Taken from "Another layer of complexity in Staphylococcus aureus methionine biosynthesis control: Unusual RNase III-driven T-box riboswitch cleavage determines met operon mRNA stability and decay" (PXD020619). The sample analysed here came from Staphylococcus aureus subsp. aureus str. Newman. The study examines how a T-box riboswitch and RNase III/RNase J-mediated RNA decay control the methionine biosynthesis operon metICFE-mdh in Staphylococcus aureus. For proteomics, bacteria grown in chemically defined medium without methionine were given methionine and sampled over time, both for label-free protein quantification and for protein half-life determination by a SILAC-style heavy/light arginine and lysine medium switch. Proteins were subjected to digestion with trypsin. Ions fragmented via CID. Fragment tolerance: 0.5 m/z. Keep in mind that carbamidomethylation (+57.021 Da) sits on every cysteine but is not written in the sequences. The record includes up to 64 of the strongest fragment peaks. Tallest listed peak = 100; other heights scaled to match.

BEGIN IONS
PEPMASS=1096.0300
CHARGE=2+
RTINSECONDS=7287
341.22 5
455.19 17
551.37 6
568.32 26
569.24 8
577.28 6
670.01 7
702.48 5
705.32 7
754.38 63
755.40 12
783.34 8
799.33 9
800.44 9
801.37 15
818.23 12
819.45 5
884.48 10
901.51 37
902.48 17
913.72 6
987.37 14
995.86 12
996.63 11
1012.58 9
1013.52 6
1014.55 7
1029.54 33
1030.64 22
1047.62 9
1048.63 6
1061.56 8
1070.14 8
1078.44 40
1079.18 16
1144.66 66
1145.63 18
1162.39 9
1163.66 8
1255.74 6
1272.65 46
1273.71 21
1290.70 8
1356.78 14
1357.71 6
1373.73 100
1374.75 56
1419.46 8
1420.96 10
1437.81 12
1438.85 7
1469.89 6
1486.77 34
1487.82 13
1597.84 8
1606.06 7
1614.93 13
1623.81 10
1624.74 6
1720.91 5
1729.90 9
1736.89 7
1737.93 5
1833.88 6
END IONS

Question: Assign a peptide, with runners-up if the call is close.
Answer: VTFNDQLTQDQFWLNGEK[Label:13C(6)15N(2)] - 99%

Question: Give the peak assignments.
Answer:
  341.22 y3
  455.19 y4
  551.37 y5-NH3
  568.32 y5
  569.24 y5 13C
  577.28 b5
  705.32 b6
  754.38 y6
  755.40 y6 13C
  801.37 b7-NH3
  884.48 y7-NH3
  901.51 y7
  995.86 y16 2+
  1012.58 y8-NH3
  1013.52 y8-NH3 13C
  1029.54 y8
  1030.64 y8 13C
  1047.62 b9
  1048.63 b9 13C
  1144.66 y9
  1145.63 y9 13C
  1255.74 y10-NH3
  1272.65 y10
  1273.71 y10 13C
  1290.70 b11
  1373.73 y11
  1374.75 y11 13C
  1437.81 b12
  1438.85 b12 13C
  1469.89 y12-NH3
  1486.77 y12
  1487.82 y12 13C
  1597.84 y13-NH3
  1614.93 y13
  1623.81 b13
  1624.74 b13 13C
  1729.90 y14
  1736.89 b14
  1737.93 b14 13C
  1833.88 b15-NH3

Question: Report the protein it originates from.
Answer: diphosphomevalonate decarboxylase (mvaD, A0A0H3K6I2), residues 47 to 64.

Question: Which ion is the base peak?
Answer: That peak, m/z 1373.73, is y11: the last 11 residues (TQDQFWLNGEK), charge 1+.